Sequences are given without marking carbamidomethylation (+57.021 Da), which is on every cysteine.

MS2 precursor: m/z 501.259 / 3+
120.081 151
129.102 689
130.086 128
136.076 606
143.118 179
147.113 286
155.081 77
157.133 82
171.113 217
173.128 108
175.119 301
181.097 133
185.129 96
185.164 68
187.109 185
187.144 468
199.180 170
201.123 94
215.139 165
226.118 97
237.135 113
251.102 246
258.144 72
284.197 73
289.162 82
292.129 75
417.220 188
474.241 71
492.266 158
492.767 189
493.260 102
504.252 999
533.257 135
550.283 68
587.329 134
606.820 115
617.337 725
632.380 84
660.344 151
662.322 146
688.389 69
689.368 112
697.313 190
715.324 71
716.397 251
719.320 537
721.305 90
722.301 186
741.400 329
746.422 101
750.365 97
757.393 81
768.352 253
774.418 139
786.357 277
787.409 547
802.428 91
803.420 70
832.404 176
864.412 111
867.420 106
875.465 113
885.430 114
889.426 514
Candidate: EDQDKVAVLSQNR
Estimated confidence: 99%
Modifications: none
Explained intensity: 28%
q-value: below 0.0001
Protein's organism: Homo sapiens
Neutral mass: 1500.755 Da
Marked peaks: 504.252 -> y4, 617.337 -> y5, 175.119 -> y1, 786.357 -> b7, 768.352 -> b7-H2O, 716.397 -> y6, 697.313 -> b6-H2O, 417.220 -> y3, 885.430 -> b8, 867.420 -> b8-H2O, 289.162 -> y2, 715.324 -> b6
Another precursor seems to contribute: LGLGEGAEEK (2+, m/z 501.76): 147.113 -> y1, 171.113 -> b2, 284.197 -> b3, 533.257 -> y5, 719.320 -> y7, 832.404 -> y8, 889.426 -> y9

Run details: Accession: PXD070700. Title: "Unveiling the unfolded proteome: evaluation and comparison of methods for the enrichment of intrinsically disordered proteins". The material is from Homo sapiens. Sample conditions: strain: MDA-MB-231; material: cells; health: breast adenocarcinoma; medium: DMEM with 10% fetal bovine serum. Proteolysis was carried out with trypsin. Note that the data were acquired on Orbitrap Exploris 240 with HCD fragmentation.